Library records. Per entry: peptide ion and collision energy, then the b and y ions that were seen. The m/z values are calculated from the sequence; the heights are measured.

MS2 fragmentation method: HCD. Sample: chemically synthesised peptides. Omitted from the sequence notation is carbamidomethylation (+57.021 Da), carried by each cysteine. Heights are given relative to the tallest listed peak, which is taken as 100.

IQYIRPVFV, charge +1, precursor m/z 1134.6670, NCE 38
242.150 | 100.0 b2
265.155 | 14.0 y2
405.213 | 60.0 b3
461.276 | 10.0 y4
518.297 | 6.0 b4
617.377 | 7.0 y5
674.398 | 30.0 b5

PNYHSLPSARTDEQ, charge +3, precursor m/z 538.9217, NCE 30
147.076 | 42.0 y1
212.103 | 10.0 b2
256.616 | 15.0 b4++
276.119 | 2.0 y2
300.132 | 46.0 b5++
356.674 | 18.0 b6++
375.166 | 9.0 b3
448.717 | 2.0 b8++
452.212 | 95.0 y8++
484.235 | 10.0 b9++
508.754 | 2.0 y9++
512.225 | 17.0 b4
599.257 | 37.0 b5
620.799 | 3.0 y11++
648.295 | 4.0 y5
670.323 | 14.0 b12++
702.331 | 4.0 y12++
712.341 | 24.0 b6
719.332 | 13.0 y6
734.844 | 52.0 b13++
759.353 | 4.0 y13++
806.364 | 32.0 y7
903.417 | 100.0 y8
1016.501 | 2.0 y9
1103.533 | 2.0 y10

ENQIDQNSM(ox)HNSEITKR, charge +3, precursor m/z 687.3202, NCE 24
175.119 | 3.7 y1
244.093 | 7.3 b2
372.151 | 13.4 b3
404.262 | 1.2 y3
485.235 | 4.9 b4
492.765 | 2.4 y8++
517.346 | 2.4 y4
566.282 | 1.2 y9++
609.798 | 11.0 y10++
646.388 | 1.2 y5
666.820 | 14.6 y11++
730.849 | 18.3 y12++
788.363 | 100.0 y13++
844.905 | 48.8 y14++
847.463 | 1.2 y7
908.934 | 20.7 y15++

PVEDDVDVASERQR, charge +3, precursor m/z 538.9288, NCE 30
175.119 | 2.0 y1
197.128 | 11.0 b2
326.171 | 3.0 b3
423.233 | 18.0 y7++
480.746 | 2.0 y8++
530.281 | 10.0 y9++
587.794 | 12.0 y10++
645.308 | 19.0 y11++
709.829 | 100.0 y12++
759.363 | 47.0 y13++
770.320 | 2.0 b7

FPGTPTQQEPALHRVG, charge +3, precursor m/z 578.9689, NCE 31
234.638 | 3.0 y4++
245.128 | 9.0 b2
291.180 | 4.0 y5++
302.150 | 4.0 b3
331.209 | 9.0 y3
375.224 | 54.0 y7++
403.198 | 16.0 b4
439.746 | 3.0 y8++
468.268 | 22.0 y4
581.352 | 19.0 y5
601.298 | 5.0 b6
618.328 | 8.0 y11++
652.389 | 13.0 y6
666.855 | 59.0 y12++
717.378 | 8.0 y13++
729.357 | 13.0 b7
745.889 | 20.0 y14++
749.442 | 100.0 y7
794.416 | 16.0 y15++
857.415 | 12.0 b8
878.484 | 11.0 y8
986.458 | 10.0 b9
1006.543 | 6.0 y9

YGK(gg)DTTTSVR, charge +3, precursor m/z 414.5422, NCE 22
175.119 | 4.0 y1
181.113 | 4.0 y3++
221.092 | 5.0 b2
231.637 | 14.0 y4++
274.187 | 9.0 y2
282.161 | 5.0 y5++
361.219 | 47.0 y3
462.267 | 100.0 y4
511.267 | 6.0 y8++
539.778 | 5.0 y9++
563.315 | 30.0 y5
578.257 | 5.0 b4
679.305 | 7.0 b5
779.389 | 5.0 y7
780.352 | 7.0 b6

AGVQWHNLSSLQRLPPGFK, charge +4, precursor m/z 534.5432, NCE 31
129.066 | 33.3 b2
147.113 | 53.9 y1
228.134 | 48.7 b3
294.181 | 12.8 y2
448.255 | 23.1 y4
528.322 | 7.7 y9++
531.967 | 56.4 y14+++
545.308 | 59.0 y5
571.838 | 17.9 y10++
593.993 | 64.1 y15+++
615.354 | 51.3 y11++
636.680 | 23.1 y16+++
669.702 | 41.0 y17+++
671.896 | 30.8 y12++
688.709 | 100.0 y18+++
728.917 | 84.6 y13++
797.447 | 92.3 y14++
814.493 | 7.7 y7
890.486 | 41.0 y15++
921.492 | 7.7 b17++
942.552 | 7.7 y8
954.516 | 15.4 y16++
1055.636 | 2.6 y9
1229.700 | 10.3 y11
1456.827 | 2.6 y13